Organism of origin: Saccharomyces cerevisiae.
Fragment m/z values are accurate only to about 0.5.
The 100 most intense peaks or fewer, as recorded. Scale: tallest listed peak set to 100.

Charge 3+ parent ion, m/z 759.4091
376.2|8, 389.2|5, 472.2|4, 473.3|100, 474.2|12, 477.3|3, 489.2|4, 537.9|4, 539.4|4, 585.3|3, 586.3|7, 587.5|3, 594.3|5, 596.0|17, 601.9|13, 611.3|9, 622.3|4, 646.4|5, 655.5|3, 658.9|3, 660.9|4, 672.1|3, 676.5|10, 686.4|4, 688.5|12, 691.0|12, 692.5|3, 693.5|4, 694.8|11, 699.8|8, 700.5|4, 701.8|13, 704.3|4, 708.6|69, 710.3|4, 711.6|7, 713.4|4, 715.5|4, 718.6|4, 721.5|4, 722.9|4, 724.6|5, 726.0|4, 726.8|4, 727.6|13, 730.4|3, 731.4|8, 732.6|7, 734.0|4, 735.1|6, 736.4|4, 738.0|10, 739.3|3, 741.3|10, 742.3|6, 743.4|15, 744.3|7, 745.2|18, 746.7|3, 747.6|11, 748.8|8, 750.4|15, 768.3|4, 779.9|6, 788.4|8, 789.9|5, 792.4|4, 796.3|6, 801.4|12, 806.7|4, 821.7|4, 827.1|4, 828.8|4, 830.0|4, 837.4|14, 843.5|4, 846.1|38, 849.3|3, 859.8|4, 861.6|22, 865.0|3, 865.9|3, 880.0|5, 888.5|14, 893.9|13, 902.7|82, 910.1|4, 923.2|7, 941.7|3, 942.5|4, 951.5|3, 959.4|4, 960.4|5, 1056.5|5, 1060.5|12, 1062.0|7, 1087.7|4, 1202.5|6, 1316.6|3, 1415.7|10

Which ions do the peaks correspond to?
- y1+ +K[TMT6plex], 376.2
- y2+ +P, 473.3
- y5+ +C[Carbamidomethyl]DI, 861.6
- y7++ +NV, 537.9
- y8++ +F, 611.3
- b6+, 941.7
- b8++ +NF, 601.9
- b9+ +N, 1316.6
- b10+ +V, 1415.7
- b10++, 708.6
- b12++ +C[Carbamidomethyl]D, 846.1
- b13++ +I, 902.7
- y2+ iso1, 474.2

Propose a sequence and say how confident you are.
[TMT6plex]-IIENQNNFNVC[Carbamidomethyl]DIPK[TMT6plex]
ID confidence: high